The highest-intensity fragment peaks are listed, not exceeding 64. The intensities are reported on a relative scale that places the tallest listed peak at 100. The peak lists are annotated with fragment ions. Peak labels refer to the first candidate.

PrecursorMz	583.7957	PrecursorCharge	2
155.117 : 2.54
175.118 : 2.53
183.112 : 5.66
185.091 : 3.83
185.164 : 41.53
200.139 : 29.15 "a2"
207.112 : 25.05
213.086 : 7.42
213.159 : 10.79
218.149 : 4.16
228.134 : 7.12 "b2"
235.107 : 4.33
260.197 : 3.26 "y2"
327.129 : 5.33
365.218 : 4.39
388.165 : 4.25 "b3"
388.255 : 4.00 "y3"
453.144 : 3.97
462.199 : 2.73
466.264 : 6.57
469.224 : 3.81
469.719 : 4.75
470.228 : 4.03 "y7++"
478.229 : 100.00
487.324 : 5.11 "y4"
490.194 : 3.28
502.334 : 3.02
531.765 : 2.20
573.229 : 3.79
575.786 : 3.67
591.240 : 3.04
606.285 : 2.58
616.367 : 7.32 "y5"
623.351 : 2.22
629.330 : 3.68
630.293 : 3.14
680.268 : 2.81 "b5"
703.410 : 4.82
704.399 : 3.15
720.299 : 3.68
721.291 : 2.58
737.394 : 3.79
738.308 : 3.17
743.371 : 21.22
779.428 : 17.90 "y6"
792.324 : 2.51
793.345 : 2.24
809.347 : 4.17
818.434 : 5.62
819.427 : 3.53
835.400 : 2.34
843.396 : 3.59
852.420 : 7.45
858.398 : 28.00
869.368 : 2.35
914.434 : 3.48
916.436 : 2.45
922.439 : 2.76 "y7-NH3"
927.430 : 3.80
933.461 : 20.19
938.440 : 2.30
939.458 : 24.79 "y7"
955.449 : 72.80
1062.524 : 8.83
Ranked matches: {"NLC(+57.02)YEVQIK": "confident"}
Mods: carbamidomethylation on C3
Monoisotopic mass: 1165.5801 Da
Mass error: -2.8 ppm
Matched intensity: 19%
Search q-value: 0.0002
Organism: Saccharomyces cerevisiae
Stretches of unproven order: N1-L2, I8-K9

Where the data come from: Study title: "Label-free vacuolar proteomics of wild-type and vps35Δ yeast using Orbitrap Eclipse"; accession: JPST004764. Sample source (organism): Saccharomyces cerevisiae. Conditions of this sample: strain: BY4741; material: isolated vacuoles; genotype: vps35 deletion; time: stationary phase. Digest: trypsin. Tandem mass spectra were obtained on Orbitrap Eclipse by means of HCD fragmentation.